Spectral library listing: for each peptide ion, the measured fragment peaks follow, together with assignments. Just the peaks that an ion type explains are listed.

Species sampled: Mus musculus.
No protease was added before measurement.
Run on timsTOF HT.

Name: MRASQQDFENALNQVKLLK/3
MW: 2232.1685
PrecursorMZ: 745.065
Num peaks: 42
271.124 6 b2-NH3
356.194 6 internal-LNQ
373.279 12 y3
409.185 27 b7++
446.211 6 b4
478.320 24 y8++
482.716 7 b8++
501.380 23 y4
513.839 20 y9++
538.236 6 b9-H2O++
547.242 45 b9++
570.862 11 y10++
574.282 14 b5
595.259 6 b10-H2O++
600.442 14 y5
604.262 9 b10++
631.263 17 b11-NH3++
635.379 20 y11++
639.780 100 b11++
696.309 7 b12++
702.337 18 b6
708.913 16 y12++
711.474 7 y6-NH3
728.506 21 y6
739.055 5 prec-H2O+++
739.393 42 prec-NH3+++
753.345 13 b13++
817.366 68 b7
825.521 8 y7-NH3
842.547 74 y7
858.394 6 b15-NH3++
955.631 40 y8
964.435 7 b8
973.522 5 y17++
987.502 34 b17++
987.996 50 b17++ iso1
1026.664 15 y9
1044.039 18 b18++
1093.474 29 b9
1123.682 7 y10-NH3
1140.703 14 y10
1269.758 6 y11
Assignment confidence: 99%

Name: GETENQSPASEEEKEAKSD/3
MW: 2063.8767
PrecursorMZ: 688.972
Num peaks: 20
399.152 17 b4-H2O
532.739 5 y9++
626.946 63 y17+++
659.265 12 b6
660.302 29 y12++
660.323 3 y6-NH3
660.805 30 y12++ iso1
682.966 100 prec-H2O+++
703.821 51 y13++
729.266 3 b7-NH3
746.296 4 b7
759.326 4 y14-NH3++
767.850 6 y14++
816.355 3 y15-NH3++
824.872 42 y15++
850.354 6 b16-NH3++
889.382 8 y16++
922.913 4 b17++
939.915 3 y17++
1151.511 3 y10
Assignment confidence: 99%

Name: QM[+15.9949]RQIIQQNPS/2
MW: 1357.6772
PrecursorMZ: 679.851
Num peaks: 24
203.105 16 y2
300.120 13 y3-NH3
317.150 7 y3
449.237 7 b7-NH3++
521.782 12 b8++
533.784 26 y9-NH3++
542.296 100 y9++
543.246 6 b4-NH3
569.798 18 b9-H2O++
570.291 11 b9-NH3++
578.802 96 b9++
618.817 8 b10-NH3++
627.326 16 b10++
670.835 6 prec-H2O++
671.337 61 prec-NH3++
673.356 7 b5
686.350 10 y6
799.436 10 y7
1042.557 23 b8
1066.552 10 y9-NH3
1083.583 22 y9
1138.593 7 b9-H2O
1139.589 19 b9-NH3
1156.594 55 b9
Assignment confidence: 95%

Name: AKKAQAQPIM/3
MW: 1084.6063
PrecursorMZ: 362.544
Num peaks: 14
200.138 14 b2
263.145 14 y2
299.693 21 b6++
355.201 59 b7-NH3++
399.276 15 b4
412.244 24 b8++
456.294 15 internal-KKAQ
510.310 27 b5-NH3
527.330 67 b5
570.373 32 a6
580.359 47 b6-H2O
581.341 16 b6-NH3
598.371 77 b6
726.423 100 b7
Assignment confidence: 98%